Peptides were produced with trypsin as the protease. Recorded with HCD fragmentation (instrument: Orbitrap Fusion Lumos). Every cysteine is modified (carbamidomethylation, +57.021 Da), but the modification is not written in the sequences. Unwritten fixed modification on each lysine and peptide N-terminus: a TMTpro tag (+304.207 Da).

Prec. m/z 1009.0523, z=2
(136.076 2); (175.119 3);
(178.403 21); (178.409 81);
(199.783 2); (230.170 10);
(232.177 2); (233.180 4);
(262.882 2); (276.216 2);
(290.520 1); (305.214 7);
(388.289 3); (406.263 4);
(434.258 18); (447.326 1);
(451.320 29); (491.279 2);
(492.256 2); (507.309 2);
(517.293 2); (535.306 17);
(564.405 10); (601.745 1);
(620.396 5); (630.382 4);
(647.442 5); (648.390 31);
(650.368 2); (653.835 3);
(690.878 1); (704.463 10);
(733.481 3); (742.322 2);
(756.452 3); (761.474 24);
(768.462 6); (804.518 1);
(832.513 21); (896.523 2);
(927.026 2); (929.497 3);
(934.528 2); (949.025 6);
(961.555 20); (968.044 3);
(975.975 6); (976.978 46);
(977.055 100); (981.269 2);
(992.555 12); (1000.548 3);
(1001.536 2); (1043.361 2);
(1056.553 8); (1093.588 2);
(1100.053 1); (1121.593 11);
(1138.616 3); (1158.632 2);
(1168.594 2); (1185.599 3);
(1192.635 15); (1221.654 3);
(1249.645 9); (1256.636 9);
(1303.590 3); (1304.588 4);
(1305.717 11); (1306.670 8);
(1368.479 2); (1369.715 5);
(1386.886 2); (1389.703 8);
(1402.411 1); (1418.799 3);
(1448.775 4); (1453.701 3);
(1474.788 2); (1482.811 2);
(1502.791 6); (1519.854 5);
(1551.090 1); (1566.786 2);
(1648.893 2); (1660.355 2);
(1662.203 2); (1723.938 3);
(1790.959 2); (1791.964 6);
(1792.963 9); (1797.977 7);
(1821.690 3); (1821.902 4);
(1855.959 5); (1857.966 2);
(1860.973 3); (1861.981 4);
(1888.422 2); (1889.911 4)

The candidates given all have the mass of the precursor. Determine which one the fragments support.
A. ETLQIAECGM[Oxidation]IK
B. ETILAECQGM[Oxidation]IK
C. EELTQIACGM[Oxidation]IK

B, that is, ETILAECQGM[Oxidation]IK.

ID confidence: very strong
Fragment matches: {"451.320": "y1", "564.405": "y2", "768.462": "y4", "896.523": "y5", "1056.553": "y6", "1185.599": "y7", "1256.636": "y8", "1369.715": "y9", "1482.811": "y10", "434.258": "b1", "535.306": "b2", "648.390": "b3", "761.474": "b4", "832.513": "b5", "961.555": "b6", "1121.593": "b7", "1249.645": "b8", "1306.670": "b9", "1453.701": "b10", "1566.786": "b11", "647.442": "y3-CH4SO", "704.463": "y4-CH4SO", "992.555": "y6-CH4SO", "1192.635": "y8-CH4SO", "1305.717": "y9-CH4SO", "1418.799": "y10-CH4SO", "1519.854": "y11-CH4SO", "517.293": "b2-H2O", "630.382": "b3-H2O", "1389.703": "b10-CH4SO", "1502.791": "b11-CH4SO", "406.263": "a1", "507.309": "a2", "620.396": "a3", "733.481": "a4", "804.518": "a5", "1093.588": "a7", "1221.654": "a8", "977.055": "parent-CH4SO²⁺", "1000.548": "parent-NH3²⁺", "305.214": "intact tag"}